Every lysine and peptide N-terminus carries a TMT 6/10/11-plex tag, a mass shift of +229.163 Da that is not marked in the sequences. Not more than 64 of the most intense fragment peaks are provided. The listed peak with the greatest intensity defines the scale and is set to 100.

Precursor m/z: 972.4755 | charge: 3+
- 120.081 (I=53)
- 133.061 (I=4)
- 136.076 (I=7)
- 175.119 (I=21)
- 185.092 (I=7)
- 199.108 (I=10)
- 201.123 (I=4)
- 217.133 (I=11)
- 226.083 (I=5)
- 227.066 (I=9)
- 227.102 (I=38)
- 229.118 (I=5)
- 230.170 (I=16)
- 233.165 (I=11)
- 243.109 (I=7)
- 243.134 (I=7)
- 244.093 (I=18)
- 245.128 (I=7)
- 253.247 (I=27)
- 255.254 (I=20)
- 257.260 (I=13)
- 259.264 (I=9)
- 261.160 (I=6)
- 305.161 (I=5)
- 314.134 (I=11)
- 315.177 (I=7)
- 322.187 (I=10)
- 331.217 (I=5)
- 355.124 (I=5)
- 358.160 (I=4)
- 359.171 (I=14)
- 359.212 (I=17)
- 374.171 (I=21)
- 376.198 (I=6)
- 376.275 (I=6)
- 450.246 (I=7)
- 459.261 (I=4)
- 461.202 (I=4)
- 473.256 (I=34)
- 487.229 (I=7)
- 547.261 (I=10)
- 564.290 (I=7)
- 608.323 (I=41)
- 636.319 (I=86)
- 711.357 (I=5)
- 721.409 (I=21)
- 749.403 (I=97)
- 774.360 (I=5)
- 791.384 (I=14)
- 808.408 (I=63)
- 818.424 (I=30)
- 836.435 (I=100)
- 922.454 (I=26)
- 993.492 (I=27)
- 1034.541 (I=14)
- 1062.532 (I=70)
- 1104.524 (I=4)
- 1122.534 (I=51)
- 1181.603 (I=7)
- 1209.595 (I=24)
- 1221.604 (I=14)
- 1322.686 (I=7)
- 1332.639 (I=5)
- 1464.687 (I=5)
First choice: ENYISPEFLEDQVEANPFNQFR
Match confidence: 0.99
Molecular formula: C129[13C]4H192N31[15N]O42
Theoretical neutral mass: 2914.3976 Da
Mass error: +2.4 ppm
Cleavages seen: 19 of 21
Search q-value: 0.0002
Protein's organism: Pisum sativum
Stretches of unproven order: P6-E7, D11-Q12
Fragment assignments: y(1) at 175.119 | y(2) at 322.187 | y(3) at 450.246 | y(4) at 564.290 | y(5) at 711.357 | y(6) at 808.408 | y(7) at 922.454 | y(8) at 993.492 | y(9) at 1122.534 | y(10) at 1221.604 | y(12) at 1464.687 | b(1) at 359.212 | b(2) at 473.256 | b(3) at 636.319 | b(4) at 749.403 | b(5) at 836.435 | b(7) at 1062.532 | b(8) at 1209.595 | b(9) at 1322.686 | y(2)-NH3 at 305.161 | y(4)-NH3 at 547.261 | y(6)-NH3 at 791.384 | y(9)-H2O at 1104.524 | y(11)-NH3 at 1332.639 | b(5)-H2O at 818.424 | a(1) at 331.217 | a(3) at 608.323 | a(4) at 721.409 | a(7) at 1034.541 | a(8) at 1181.603 | internal SP at 185.092 | internal PE-CO at 199.108 | internal IS at 201.123 | internal PF-CO at 217.133 | internal PE at 227.102 | internal VE at 229.118 | internal FL-CO at 233.165 | internal NQ at 243.109 | internal LE at 243.134 | internal DQ at 244.093 | internal PF at 245.128 | internal FL at 261.160 | internal SPE at 314.134 | internal LED at 358.160 | internal NPF at 359.171 | internal PEF at 374.171 | internal SPEF at 461.202 | internal PFNQ at 487.229 | Imm-F at 120.081 | Imm-Y at 136.076 | intact tag at 230.170

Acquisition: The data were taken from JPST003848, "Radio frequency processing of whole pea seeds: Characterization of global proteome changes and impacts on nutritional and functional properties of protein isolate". Sample organism: Lathyrus oleraceus subsp. oleraceus. Conditions of this sample: material: seed protein isolate. Peptides were generated by digestion with trypsin. Acquired on Q Exactive.